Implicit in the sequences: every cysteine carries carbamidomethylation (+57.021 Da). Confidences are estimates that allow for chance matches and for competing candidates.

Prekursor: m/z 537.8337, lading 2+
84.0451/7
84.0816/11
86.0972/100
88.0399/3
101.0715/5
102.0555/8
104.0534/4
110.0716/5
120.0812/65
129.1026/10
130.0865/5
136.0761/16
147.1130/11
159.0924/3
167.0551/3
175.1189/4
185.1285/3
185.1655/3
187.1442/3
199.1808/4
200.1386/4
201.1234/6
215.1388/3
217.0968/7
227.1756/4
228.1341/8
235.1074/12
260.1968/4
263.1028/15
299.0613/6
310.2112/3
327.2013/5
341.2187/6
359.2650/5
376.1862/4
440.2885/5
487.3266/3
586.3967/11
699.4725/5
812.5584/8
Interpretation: FDLLVQVLK 99%
Elemental formula: C52H87N11O13
Share of listed intensity explained: 80%
Precursor neutral mass: 1073.653 Da
Residues whose order the peaks leave open: F1-D2
Matched peaks:
84.0451/7 immonium Q-17
84.0816/11 immonium K-17
86.0972/100 immonium L/I
88.0399/3 immonium D
101.0715/5 immonium Q
102.0555/8 unassigned
104.0534/4 unassigned
110.0716/5 unassigned
120.0812/65 immonium F
129.1026/10 y1-18
130.0865/5 y1-17
136.0761/16 unassigned
147.1130/11 y1
159.0924/3 unassigned
167.0551/3 unassigned
175.1189/4 unassigned
185.1285/3 unassigned
185.1655/3 unassigned
187.1442/3 unassigned
199.1808/4 int(LL-28)
200.1386/4 int(VQ-28)
201.1234/6 unassigned
215.1388/3 unassigned
217.0968/7 unassigned
227.1756/4 int(LL)
228.1341/8 int(VQ)
235.1074/12 a2
260.1968/4 y2
263.1028/15 b2
299.0613/6 unassigned
310.2112/3 unassigned
327.2013/5 int(VQV)
341.2187/6 int(LVQ)
359.2650/5 y3
376.1862/4 b3
440.2885/5 int(LVQV)
487.3266/3 y4
586.3967/11 y5
699.4725/5 y6
812.5584/8 y7

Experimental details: Digest: trypsin. How were the ions fragmented? By HCD.